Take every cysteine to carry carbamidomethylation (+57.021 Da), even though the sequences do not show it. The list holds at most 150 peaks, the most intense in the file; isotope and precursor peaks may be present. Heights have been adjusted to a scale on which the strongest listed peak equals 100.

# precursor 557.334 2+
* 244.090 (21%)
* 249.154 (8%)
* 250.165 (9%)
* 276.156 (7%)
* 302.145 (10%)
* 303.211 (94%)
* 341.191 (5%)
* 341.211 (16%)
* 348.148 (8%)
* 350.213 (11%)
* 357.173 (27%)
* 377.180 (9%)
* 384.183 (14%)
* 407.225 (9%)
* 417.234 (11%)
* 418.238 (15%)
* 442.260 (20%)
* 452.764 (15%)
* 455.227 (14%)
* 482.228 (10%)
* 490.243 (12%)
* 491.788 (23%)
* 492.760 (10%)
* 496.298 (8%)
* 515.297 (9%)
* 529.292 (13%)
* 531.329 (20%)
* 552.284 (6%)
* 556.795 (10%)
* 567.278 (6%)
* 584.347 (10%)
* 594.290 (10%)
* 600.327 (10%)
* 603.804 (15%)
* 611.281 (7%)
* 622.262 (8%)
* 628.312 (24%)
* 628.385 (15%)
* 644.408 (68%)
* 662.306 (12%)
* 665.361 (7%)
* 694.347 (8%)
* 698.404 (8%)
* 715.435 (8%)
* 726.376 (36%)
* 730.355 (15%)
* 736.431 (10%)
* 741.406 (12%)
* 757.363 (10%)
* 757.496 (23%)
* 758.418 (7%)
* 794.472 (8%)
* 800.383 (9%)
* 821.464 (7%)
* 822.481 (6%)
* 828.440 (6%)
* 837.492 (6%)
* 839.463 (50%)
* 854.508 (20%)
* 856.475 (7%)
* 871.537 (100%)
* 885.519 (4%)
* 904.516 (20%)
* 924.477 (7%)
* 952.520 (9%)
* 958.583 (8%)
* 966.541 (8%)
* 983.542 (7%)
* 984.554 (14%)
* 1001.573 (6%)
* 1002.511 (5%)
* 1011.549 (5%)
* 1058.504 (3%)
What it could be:
1. LENLLLDKR (0.99)
Chemical formula: C49H88N14O15
Share of listed intensity explained: 37%
Bond coverage: 6 of 8
From protein: Testis-specific serine/threonine-protein kinase 4 (Tssk4, Q9D411)
Location: 151-159
Organism: Mus musculus
Precursor neutral mass: 1112.653 Da
Ion assignments: 871.537: y7 | 303.211: y2 | 644.408: y5 | 357.173: b3 | 757.496: y6 | 491.788: y8-H2O^2 | 531.329: y4 | 854.508: y7-NH3 | 418.238: y3 | 983.542: y8-NH3

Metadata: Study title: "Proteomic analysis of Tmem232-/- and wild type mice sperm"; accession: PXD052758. Biological source: Mus musculus. Conditions of this sample: material: sperm from caudal epididymis; time: 8 weeks old; multiplexed genotypes: Tmem232 knockout and wild type. Proteins were digested with trypsin. Source instrument: timsTOF Pro. Fragment m/z values are singly charged equivalents where a charge could be assigned, and as recorded otherwise.